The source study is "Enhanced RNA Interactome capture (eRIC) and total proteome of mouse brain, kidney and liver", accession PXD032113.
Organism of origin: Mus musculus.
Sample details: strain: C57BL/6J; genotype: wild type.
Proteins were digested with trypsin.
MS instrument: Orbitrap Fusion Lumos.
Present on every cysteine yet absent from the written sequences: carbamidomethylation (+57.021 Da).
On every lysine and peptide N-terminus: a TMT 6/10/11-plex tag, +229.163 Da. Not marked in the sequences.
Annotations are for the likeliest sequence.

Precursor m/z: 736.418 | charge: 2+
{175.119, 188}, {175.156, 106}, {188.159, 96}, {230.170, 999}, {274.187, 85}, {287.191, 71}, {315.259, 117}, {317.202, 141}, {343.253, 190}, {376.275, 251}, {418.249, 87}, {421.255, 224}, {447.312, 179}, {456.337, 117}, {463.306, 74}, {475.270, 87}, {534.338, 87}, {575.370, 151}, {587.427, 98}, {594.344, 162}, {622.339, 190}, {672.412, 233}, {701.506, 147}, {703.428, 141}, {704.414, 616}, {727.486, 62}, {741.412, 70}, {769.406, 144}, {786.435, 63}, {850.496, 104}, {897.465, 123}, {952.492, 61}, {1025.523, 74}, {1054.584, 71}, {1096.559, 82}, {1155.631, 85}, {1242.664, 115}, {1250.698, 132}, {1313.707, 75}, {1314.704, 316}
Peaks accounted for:
* 230.170 = intact tag
* 376.275 = y1
* 622.339 = b4
* 447.312 = y2
* 594.344 = a4
* 575.370 = y3
* 769.406 = b5
* 317.202 = b1
* 703.428 = y4
* 897.465 = b6
* 850.496 = y5
* 475.270 = b3
* 418.249 = b2
* 1155.631 = y8
* 1096.559 = b8
* 1025.523 = b7
* 1054.584 = y7
* 741.412 = a5
Matches:
  STGFFQQAK (prob. 0.99)
Mods: only the fixed ones; Monoisotopic mass: 1470.8237 Da; Species: Mus musculus; Order not shown by the fragments: none